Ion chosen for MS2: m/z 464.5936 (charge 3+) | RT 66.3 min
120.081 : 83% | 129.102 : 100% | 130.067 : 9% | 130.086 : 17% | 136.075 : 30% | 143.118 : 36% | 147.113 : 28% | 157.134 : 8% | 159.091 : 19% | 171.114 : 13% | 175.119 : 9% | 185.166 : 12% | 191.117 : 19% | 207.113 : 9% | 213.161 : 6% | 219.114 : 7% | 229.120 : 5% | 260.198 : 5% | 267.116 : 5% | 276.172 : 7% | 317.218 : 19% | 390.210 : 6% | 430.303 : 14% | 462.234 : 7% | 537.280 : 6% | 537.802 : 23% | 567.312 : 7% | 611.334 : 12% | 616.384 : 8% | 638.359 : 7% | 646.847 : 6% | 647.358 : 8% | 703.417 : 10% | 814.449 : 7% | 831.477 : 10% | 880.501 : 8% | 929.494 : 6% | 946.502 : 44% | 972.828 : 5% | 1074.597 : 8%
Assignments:
  147.113 y1
  260.198 y2
  317.218 y3
  430.303 y4
  616.384 y5
  703.417 y6
  831.477 y7
  946.502 y8
  1074.597 y9
  537.802 y9++
  611.334 y10++
  171.114 b2
  129.102 y1-H2O
  130.086 y1-NH3
  814.449 y7-NH3
  143.118 a2
  191.117 internal AF-CO
  219.114 internal AF
  276.172 internal FK
  462.234 internal AFKD
  120.081 immonium F
  159.091 immonium W
Ranking:
#1 VAFKDQSWLGLK [high, 99%]
PTMs: none; Formula: C66H102N16O17; Mass error: -1.4 ppm; Bond coverage: 10 of 11; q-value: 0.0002; Measured neutral mass: 1390.759 Da; Residues the ladder does not order: V1-A2

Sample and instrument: The enzyme used for digestion was trypsin. The peptides were measured on Q Exactive HF.